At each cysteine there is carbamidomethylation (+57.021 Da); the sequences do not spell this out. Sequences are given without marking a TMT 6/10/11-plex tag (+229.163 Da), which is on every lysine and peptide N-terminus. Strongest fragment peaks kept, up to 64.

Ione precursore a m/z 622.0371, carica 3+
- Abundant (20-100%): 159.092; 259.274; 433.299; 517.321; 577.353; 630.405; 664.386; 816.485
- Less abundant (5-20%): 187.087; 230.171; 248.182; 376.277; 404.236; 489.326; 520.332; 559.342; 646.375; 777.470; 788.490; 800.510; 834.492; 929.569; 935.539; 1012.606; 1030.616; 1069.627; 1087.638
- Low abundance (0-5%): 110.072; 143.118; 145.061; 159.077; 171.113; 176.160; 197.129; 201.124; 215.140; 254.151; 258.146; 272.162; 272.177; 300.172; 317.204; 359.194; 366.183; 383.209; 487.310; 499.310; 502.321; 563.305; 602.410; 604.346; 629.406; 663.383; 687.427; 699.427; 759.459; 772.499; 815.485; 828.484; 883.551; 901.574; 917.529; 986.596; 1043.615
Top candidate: SSILWLTGLSGSGK
ID confidence: high
PTMs: only the fixed ones
Elemental formula: C79[13C]8H144N18[15N]2O24
Theoretical neutral mass: 1863.0871 Da
Matched intensity: 84%
Backbone bonds with an ion: 13 of 13
From protein: Probable adenylyl-sulfate kinase (cysC, O34577)
Protein's organism: Bacillus subtilis
Peak labels:
b4: 630.405
b5: 816.485
y5: 664.386
y4: 577.353
b3: 517.321
immonium W: 159.092
y2: 433.299
b6: 929.569
y3: 520.332
a5: 788.490
y7: 834.492
intact tag: 230.171
b8-H2O: 1069.627
b8: 1087.638
y5-H2O: 646.375
y8: 935.539
b7: 1030.616
y1: 376.277
a3: 489.326
b2: 404.236
y6: 777.470
b7-H2O: 1012.606
y4-H2O: 559.342
a4: 602.410
int(LTG-H2O): 254.151
a6: 901.574
int(LT-H2O): 197.129
y8-H2O: 917.529
int(GL-CO): 143.118
int(LW): 300.172
b3-H2O: 499.310
int(LW-CO): 272.177
int(GLS): 258.146
y3-H2O: 502.321
int(SI): 201.124
int(TG): 159.077
int(LT): 215.140
int(LTG): 272.162
b1: 317.204
int(GL): 171.113
int(TGLS): 359.194
int(SG): 145.061
y6-H2O: 759.459

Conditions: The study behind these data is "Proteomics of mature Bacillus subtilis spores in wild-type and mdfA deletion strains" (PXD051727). Taxon: Bacillus subtilis PY79. Sample conditions: strain: PY79; material: mature spores; extract: high pH reversed-phase peptide fraction; fraction: 8. For digestion, trypsin was used. Instrument = Orbitrap Fusion.